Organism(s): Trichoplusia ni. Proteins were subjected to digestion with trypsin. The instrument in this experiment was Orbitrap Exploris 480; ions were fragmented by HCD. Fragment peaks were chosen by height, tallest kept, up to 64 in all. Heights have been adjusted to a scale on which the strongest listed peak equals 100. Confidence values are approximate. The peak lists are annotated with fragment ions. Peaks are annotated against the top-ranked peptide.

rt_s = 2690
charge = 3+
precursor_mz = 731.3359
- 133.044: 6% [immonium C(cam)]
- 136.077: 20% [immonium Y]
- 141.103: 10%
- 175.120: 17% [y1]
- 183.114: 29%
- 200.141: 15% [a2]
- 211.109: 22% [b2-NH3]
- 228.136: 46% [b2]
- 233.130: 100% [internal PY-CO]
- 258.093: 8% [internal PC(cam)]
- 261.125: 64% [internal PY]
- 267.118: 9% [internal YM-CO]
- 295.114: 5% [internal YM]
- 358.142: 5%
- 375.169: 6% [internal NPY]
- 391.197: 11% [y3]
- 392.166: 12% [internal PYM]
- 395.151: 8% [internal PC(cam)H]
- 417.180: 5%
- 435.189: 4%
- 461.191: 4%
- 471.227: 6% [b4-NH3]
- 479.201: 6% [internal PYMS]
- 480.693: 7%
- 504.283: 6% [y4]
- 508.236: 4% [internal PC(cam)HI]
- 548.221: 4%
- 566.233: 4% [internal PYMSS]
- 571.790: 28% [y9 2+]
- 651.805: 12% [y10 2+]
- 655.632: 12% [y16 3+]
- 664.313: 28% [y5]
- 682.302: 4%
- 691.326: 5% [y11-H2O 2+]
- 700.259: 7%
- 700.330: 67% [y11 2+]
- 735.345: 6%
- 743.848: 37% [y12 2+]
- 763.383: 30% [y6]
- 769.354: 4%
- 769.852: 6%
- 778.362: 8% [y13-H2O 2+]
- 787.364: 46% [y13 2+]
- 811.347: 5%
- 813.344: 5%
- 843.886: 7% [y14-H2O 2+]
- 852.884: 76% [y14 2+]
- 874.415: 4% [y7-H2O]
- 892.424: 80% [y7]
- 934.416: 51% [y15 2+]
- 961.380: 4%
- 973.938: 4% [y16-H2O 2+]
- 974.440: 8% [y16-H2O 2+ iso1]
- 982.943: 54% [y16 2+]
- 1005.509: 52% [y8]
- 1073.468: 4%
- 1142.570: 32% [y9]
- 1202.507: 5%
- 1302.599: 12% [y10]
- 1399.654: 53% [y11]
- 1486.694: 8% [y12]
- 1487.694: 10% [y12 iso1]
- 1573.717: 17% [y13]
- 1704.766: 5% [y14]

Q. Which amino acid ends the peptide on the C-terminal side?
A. R = arginine.

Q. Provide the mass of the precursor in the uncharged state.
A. Evaluating 3 × (m/z − 1.00728) gives 2190.986 Da.

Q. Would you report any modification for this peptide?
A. Yes: carbamidomethylation on C9 and carbamidomethylation on C14.

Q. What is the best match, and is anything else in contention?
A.
1. INPYMSSPC(cam)HIEVC(cam)LSER (99%)